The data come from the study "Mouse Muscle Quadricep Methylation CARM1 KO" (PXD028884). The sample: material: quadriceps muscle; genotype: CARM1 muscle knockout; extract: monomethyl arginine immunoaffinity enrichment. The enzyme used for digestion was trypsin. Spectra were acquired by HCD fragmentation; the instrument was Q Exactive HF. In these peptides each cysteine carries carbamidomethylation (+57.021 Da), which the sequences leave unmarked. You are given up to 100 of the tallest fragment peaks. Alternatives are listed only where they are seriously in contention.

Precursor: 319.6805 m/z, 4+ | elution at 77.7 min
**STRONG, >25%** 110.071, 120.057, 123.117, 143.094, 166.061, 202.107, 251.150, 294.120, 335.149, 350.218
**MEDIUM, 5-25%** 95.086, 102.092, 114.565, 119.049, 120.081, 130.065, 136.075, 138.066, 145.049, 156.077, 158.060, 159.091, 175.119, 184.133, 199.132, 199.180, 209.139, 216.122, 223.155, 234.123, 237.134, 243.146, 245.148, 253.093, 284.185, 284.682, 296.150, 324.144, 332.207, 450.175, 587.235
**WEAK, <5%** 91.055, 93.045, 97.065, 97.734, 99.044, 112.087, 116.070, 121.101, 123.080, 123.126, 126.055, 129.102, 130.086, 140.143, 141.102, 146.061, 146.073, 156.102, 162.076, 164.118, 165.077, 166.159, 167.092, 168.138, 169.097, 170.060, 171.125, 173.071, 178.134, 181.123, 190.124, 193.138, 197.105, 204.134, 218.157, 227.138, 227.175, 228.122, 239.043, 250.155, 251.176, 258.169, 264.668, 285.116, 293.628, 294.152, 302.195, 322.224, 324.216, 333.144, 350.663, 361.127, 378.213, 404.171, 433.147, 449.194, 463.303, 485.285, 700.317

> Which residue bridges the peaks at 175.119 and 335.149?
A gap of 160.030 fits cysteine (C) with carbamidomethylation, residue mass 160.031.

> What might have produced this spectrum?
1. IHVLILHN(deam)CR	confident

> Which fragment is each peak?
[(110.071, "H immonium"), (112.087, "R-NH3 immonium"), (175.119, "y1"), (223.155, "a2"), (251.150, "b2"), (294.120, "y4 2+"), (322.224, "a3"), (332.207, "b3-H2O"), (335.149, "y2"), (350.218, "b3"), (350.663, "y5 2+"), (433.147, "y3-NH3"), (450.175, "y3"), (463.303, "b4"), (587.235, "y4"), (700.317, "y5")]

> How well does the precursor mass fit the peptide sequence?
Expected m/z 319.6802; deviation +0.9 ppm.